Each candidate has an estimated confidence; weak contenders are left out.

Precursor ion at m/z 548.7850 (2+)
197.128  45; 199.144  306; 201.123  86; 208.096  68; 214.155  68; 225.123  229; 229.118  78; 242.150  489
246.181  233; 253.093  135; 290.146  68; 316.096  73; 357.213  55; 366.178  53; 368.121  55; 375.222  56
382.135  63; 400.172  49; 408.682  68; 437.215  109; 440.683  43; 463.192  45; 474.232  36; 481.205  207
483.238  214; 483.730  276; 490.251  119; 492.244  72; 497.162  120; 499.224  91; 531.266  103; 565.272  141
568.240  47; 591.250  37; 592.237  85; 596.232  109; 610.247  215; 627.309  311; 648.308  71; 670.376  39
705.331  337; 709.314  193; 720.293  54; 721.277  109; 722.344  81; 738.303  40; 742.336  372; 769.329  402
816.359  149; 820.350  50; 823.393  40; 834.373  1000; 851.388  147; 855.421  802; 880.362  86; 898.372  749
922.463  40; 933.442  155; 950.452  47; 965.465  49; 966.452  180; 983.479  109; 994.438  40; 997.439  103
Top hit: IQIDHDEVK (confidence 0.99)
Mods: none; Monoisotopic mass: 1095.5560 Da; Precursor error: -0.5 ppm; Intensity explained: 47%; Species: Chlorobaculum tepidum; Specificity: one end was not made by the enzyme; Residues the ladder does not order: none
Interpreted peaks:
246.181: y2
375.222: y3
490.251: y4
627.309: y5
742.336: y6
855.421: y7
983.479: y8
492.244: y8++
242.150: b2
722.344: b6
851.388: b7
950.452: b8
357.213: y3-H2O
965.465: y8-H2O
966.452: y8-NH3
483.238: y8-H2O++
483.730: y8-NH3++
225.123: b2-NH3
214.155: a2
823.393: a7
922.463: a8
201.123: int(ID-CO)
229.118: int(ID)
253.093: int(DH)
366.178: int(IDH)
368.121: int(DHD)
382.135: int(HDE)
481.205: int(IDHD)
497.162: int(DHDE)

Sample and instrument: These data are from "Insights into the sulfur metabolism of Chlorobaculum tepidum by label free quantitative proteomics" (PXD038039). Sample: Chlorobaculum tepidum TLS. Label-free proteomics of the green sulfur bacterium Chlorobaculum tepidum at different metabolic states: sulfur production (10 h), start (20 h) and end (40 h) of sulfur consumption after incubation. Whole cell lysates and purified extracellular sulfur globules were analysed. Digestion of the proteins employed trypsin. Ion dissociation was performed by HCD.